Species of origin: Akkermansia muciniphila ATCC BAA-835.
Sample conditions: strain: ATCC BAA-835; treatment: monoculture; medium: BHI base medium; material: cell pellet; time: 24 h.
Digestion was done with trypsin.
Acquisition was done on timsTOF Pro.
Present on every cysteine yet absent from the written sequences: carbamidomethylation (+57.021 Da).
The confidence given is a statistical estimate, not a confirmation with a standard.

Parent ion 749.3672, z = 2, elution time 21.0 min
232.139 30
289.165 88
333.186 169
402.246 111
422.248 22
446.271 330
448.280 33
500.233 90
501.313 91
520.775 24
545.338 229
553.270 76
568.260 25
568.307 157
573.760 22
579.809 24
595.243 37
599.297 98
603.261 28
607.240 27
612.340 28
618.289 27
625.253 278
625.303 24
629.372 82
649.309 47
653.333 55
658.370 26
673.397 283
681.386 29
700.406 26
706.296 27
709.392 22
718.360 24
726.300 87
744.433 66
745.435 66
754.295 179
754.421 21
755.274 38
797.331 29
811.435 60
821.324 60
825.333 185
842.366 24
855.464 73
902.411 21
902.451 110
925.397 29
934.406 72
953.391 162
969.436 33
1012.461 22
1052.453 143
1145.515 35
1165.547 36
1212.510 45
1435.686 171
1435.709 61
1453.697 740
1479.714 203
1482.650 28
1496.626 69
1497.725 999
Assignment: SLVWDEAQVLTGR plus an aluminium ion in place of three protons (+23.958 Da), site not determined (high, 90%)
Protein match: Catalase (Amuc_2070, B2UPA8)
Location: 299-311
Species: Akkermansia muciniphila
Matched peaks: 232.139: y2; 333.186: y3; 446.271: y4; 545.338: y5; 673.397: y6; 744.433: y7; 1012.461: y9; 649.309: y11(2+); 625.253: b5; 754.295: b6; 825.333: b7; 953.391: b8; 1052.453: b9; 1165.547: b10; 855.464: y8-H2O; 607.240: b5-H2O; 726.300: a6; 925.397: a8; 1497.725: precursor